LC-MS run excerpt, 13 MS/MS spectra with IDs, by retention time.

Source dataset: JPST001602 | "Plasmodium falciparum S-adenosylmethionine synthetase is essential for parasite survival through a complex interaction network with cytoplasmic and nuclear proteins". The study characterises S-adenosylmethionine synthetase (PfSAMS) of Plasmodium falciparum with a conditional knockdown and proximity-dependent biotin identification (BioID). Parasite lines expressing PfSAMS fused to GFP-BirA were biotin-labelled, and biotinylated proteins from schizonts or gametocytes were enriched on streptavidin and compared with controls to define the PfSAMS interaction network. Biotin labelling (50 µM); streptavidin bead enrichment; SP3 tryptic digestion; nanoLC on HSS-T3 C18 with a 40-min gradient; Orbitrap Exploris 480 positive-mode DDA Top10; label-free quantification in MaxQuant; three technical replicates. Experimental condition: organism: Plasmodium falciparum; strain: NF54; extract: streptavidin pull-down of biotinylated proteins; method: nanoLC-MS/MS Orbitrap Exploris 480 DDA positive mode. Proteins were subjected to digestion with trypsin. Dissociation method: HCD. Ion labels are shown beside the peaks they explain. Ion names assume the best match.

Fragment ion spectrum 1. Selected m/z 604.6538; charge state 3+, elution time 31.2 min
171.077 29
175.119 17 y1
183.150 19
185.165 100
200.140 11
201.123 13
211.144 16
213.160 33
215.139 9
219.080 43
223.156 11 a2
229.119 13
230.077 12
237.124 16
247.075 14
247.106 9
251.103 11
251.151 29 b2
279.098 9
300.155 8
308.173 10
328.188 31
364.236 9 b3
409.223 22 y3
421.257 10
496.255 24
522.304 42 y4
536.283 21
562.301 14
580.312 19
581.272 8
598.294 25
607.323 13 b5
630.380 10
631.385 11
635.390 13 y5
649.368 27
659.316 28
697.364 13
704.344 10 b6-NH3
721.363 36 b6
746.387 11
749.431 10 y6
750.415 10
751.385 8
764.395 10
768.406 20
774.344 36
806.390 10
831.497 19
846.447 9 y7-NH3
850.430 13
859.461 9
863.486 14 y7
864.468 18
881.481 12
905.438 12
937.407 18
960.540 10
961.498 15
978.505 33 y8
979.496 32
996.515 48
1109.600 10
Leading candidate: HLLENNIDNNIIFSR
Estimated probability: 0.99
Intensity explained: 22%; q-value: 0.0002
Further peaks fit a co-eluting peptide: VLDLAVHITNN, charge 2, m/z 604.84; its peaks: b2 (213.160); y2 (247.106); b3 (328.188); y5 (598.294); y6 (697.364); y7 (768.406); y8 (881.481); y9 (996.515); y10 (1109.600)

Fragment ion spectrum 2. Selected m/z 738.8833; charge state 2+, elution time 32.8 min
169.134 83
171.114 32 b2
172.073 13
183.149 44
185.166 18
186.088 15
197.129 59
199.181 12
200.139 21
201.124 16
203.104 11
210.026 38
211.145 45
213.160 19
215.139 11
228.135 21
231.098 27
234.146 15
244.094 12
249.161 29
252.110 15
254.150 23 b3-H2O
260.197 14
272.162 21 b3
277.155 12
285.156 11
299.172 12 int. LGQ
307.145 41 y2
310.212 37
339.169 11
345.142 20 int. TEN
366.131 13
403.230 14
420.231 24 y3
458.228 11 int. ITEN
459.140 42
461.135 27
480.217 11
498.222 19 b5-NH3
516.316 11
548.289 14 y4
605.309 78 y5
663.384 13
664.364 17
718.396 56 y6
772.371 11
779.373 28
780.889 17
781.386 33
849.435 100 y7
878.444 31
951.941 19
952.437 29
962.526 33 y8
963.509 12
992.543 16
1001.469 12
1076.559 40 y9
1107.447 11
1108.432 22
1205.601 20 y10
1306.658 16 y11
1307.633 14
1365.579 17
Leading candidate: GITENIMLGQLC[+57.0215]K
Estimated probability: 0.99
Intensity explained: 35%; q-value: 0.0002

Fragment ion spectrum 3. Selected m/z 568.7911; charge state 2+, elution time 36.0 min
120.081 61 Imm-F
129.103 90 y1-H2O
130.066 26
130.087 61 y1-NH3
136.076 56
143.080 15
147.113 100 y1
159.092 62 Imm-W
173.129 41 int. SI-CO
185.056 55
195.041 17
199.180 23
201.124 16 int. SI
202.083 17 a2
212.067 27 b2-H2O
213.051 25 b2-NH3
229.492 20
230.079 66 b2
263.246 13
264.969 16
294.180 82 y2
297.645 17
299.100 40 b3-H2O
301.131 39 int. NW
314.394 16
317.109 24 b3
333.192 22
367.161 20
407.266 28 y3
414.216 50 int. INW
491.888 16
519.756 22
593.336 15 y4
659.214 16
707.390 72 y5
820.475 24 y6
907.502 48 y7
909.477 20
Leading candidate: DNSINWIFK
Estimated probability: 0.99
Intensity explained: 72%; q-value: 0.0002

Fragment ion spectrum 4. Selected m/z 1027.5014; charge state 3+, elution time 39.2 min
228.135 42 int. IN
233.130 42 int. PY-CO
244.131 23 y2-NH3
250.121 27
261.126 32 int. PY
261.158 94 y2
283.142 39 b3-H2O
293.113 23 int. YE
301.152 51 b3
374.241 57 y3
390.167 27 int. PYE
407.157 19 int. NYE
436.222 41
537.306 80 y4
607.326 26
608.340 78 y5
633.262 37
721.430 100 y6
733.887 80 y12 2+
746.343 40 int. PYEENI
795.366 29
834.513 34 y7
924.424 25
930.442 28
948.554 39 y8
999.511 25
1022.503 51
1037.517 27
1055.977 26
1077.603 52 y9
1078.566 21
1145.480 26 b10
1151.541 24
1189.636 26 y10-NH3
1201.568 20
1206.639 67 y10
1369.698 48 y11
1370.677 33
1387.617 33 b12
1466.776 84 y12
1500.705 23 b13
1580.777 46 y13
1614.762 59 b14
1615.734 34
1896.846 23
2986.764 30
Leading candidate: VSNYESDNVHIEINPYEENILAYINK
Estimated probability: 0.99
Intensity explained: 72%; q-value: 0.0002

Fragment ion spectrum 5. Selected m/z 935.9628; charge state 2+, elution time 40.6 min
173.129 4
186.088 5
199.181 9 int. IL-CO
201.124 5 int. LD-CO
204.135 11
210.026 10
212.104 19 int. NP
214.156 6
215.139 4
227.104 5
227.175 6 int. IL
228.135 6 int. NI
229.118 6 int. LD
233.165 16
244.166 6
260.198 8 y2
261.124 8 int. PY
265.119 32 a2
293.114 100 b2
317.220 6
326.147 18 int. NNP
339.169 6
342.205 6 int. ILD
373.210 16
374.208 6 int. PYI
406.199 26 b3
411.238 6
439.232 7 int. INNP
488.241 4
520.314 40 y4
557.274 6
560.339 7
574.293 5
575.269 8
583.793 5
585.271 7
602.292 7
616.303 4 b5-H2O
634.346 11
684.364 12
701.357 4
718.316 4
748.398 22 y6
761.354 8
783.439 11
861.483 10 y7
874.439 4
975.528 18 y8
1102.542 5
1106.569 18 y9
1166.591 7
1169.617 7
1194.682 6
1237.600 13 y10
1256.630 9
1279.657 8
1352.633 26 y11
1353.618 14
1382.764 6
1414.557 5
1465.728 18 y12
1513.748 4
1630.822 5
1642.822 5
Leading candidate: YEILDMMNINNPYIK
Estimated probability: 0.99
Intensity explained: 60%; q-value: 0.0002
Further peaks fit a co-eluting peptide: FIPNNLYVTVEMNVETEHIGSVIGK, charge 3, m/z 935.15; its peaks: y2 (204.135); y3 (317.220); y6 (560.339); y11 (1169.617); y15 (1642.822)

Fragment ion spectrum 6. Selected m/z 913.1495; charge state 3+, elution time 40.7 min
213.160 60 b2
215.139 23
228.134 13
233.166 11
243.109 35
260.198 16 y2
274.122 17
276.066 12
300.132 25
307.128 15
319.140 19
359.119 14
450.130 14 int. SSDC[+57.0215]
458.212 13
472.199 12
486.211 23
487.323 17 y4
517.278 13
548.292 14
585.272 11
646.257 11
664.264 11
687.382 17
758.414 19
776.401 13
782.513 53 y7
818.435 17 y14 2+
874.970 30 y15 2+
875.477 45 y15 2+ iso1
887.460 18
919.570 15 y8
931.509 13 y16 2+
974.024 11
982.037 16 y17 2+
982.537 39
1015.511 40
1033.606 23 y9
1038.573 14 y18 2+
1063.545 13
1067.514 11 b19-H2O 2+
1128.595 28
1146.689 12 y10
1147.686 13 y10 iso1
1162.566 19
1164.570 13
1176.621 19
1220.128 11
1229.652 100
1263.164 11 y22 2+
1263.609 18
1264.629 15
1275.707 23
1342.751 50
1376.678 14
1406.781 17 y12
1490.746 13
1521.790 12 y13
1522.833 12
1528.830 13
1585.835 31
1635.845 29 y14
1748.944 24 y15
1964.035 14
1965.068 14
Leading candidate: IVSSDC[+57.0215]ITILNDMEINHPVVNILK
Estimated probability: 0.99
Intensity explained: 35%; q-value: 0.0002

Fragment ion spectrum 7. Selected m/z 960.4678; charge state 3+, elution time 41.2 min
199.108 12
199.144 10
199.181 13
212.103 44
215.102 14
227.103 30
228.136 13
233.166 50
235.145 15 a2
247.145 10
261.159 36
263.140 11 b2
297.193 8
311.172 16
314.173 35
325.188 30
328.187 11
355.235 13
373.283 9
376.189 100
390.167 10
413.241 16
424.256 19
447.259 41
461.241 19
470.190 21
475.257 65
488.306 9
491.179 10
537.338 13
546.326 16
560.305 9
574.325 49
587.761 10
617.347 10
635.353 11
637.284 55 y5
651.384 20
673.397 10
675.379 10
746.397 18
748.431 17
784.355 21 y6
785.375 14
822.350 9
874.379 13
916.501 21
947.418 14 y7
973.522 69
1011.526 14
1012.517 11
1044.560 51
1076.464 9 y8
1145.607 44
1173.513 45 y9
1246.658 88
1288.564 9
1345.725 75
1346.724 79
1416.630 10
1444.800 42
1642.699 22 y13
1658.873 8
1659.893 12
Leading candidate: VYPNIPVNLLNPEENPEYFPDYDK
Estimated probability: 0.90
Intensity explained: 12%; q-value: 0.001
Further peaks fit a co-eluting peptide: FIDVVVTTAGGIEEDIIK, charge 2, m/z 960.03; its peaks: b2 (261.159); y3 (373.283); b3 (376.189); b4 (475.257); y4 (488.306); b5 (574.325); b6 (673.397); y6 (746.397); y8 (916.501); y9 (973.522); y10 (1044.560); y11 (1145.607); y12 (1246.658); y13 (1345.725); y14 (1444.800)

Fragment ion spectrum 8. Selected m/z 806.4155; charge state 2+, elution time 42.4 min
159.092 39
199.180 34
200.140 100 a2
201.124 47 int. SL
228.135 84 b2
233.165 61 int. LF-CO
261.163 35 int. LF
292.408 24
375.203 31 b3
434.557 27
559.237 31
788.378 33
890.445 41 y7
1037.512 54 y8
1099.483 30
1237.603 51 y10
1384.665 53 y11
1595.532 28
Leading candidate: NLFSLFNYIDHTK
Estimated probability: 0.90
Intensity explained: 69%; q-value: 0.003

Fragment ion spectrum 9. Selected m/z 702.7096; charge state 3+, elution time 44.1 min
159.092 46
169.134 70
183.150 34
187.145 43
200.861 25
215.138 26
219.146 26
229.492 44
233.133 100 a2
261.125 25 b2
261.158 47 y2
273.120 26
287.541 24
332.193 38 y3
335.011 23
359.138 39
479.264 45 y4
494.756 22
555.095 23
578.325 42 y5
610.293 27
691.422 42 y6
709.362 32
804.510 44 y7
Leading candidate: M[+15.9949]INEEELKDAIILVFANK
Estimated probability: 0.90
Intensity explained: 42%; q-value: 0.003

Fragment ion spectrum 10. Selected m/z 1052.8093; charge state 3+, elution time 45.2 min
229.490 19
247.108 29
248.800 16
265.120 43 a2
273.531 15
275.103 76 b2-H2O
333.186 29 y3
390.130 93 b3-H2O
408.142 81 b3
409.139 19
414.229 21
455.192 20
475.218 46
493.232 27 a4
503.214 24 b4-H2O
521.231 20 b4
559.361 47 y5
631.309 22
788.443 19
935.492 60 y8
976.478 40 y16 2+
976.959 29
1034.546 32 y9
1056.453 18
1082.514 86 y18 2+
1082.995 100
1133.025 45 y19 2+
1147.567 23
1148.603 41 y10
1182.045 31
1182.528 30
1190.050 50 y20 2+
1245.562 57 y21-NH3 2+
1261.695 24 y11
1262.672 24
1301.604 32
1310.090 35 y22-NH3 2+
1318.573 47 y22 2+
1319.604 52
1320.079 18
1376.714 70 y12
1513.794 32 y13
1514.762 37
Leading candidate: EYDIEQNTPDC[+57.0215]MFHDLNVFNDILSAR
Estimated probability: 0.99
Intensity explained: 63%; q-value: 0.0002

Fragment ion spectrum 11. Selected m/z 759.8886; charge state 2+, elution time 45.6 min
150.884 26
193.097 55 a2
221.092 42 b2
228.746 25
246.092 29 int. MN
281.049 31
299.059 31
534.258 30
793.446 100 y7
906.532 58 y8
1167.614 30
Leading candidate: GYMNFLAFSDLIK
Estimated probability: 0.90
Intensity explained: 62%; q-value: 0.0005

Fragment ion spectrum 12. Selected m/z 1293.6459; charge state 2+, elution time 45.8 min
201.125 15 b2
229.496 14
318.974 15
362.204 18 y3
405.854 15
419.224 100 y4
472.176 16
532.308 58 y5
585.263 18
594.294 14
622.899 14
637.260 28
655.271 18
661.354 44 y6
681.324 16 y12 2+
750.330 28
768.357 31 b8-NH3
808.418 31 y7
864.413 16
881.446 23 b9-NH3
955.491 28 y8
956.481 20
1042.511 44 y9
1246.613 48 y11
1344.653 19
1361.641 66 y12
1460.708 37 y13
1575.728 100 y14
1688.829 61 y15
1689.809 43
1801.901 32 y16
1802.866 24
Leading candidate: ISLGNGNELIDVDGFSFFEIGNTK
Estimated probability: 0.99
Intensity explained: 71%; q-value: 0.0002

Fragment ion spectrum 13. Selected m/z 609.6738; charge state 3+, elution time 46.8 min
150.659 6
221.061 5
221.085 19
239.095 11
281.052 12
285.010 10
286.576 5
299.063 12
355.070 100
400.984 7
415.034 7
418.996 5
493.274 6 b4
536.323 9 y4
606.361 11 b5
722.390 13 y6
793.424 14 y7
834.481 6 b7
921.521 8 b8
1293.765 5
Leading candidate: HIIELIDSLAADVVYR
Estimated probability: 0.90
Intensity explained: 25%; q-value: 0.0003